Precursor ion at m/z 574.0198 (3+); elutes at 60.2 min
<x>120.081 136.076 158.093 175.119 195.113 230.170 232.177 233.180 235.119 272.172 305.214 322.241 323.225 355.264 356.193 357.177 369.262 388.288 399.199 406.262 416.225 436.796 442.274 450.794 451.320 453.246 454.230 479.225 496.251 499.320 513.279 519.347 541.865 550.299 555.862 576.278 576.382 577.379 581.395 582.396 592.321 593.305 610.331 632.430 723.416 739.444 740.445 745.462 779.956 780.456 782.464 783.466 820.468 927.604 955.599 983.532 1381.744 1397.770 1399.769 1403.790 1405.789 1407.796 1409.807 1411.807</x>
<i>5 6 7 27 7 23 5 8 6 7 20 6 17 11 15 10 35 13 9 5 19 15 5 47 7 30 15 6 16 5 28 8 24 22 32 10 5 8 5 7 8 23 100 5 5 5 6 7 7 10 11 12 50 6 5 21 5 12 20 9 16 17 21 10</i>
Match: [+304.2071]-K[+304.2071]YPLPPPSGR (0.99)
Formula: C68[13C]14H132N16[15N]4O19 | Calculated monoisotopic mass: 1719.0329 Da | Precursor mass error: +2.7 ppm | Neutral mass: 1719.038 Da
Annotation: 175.119: y(1) +R; 416.225: y(4) +PSG; 513.279: y(5) +P; 610.331: y(6) +P; 723.416: y(7) +L; 820.468: y(8) +P; 983.532: y(9) +Y; 369.262: b(1)^2 +[+304.2071]-K[+304.2071]; 450.794: b(2)^2 +Y; 499.320: b(3)^2 +P; 555.862: b(4)^2 +L; 158.093: y(1)-17; 399.199: y(4)-17; 496.251: y(5)-17; 592.321: y(6)-18; 593.305: y(6)-17; 195.113: int(PP); 136.076: imm. Y; 305.214: cleaved tag

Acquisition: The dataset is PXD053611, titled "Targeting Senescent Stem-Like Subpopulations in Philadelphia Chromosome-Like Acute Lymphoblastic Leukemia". The sample comes from Mus musculus. The sample: run type: fraction series; material: leukemia cells from xenograft; health: CRLF2-rearranged Ph-like B-cell acute lymphoblastic leukemia; treatment: ruxolitinib in vivo; extract: TiO2 phosphopeptide enrichment; mixed channels: ruxolitinib 0, 3, 7, 28, 56 days in two xenograft models; fraction: 17. Peptides were generated by digestion with trypsin. The instrument in this experiment was Q Exactive HF; ions were fragmented by HCD.